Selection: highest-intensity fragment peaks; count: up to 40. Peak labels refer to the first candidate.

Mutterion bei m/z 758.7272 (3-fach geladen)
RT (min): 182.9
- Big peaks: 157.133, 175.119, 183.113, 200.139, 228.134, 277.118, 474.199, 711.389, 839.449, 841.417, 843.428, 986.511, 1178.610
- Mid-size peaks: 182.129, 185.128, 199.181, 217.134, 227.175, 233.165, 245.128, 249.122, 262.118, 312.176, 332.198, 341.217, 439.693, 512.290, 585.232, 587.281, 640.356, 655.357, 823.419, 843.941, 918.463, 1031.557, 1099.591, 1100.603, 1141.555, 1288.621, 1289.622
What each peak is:
175.119 → y1
312.176 → y2
512.290 → y4
640.356 → y5
711.389 → y6
839.449 → y7
986.511 → y8
1099.591 → y9
843.428 → y14^2
185.128 → b2
332.198 → b3
655.357 → y11-H2O^2
157.133 → a2
474.199 → internal PFND
587.281 → internal PFNDL
Potential peptides:
1. ALFEQPFNDLLFQAQTVHR [99%]
Calculated monoisotopic mass: 2273.1593 Da
Mass error: +0.2 ppm
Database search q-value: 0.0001
Source protein: Biotin synthase (bioB, Q9I618)
Position in protein: 20-38
Organism: Pseudomonas aeruginosa
Observed mass: 2273.160 Da
Residues whose order the peaks leave open: A1-L2, E4-Q5, P6-L10, T16-V17

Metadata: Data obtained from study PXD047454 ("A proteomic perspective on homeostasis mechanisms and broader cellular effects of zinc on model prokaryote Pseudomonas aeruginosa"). The sample material stems from Pseudomonas aeruginosa PAO1. Digestion protease: trypsin. Instrument for these spectra: Q Exactive.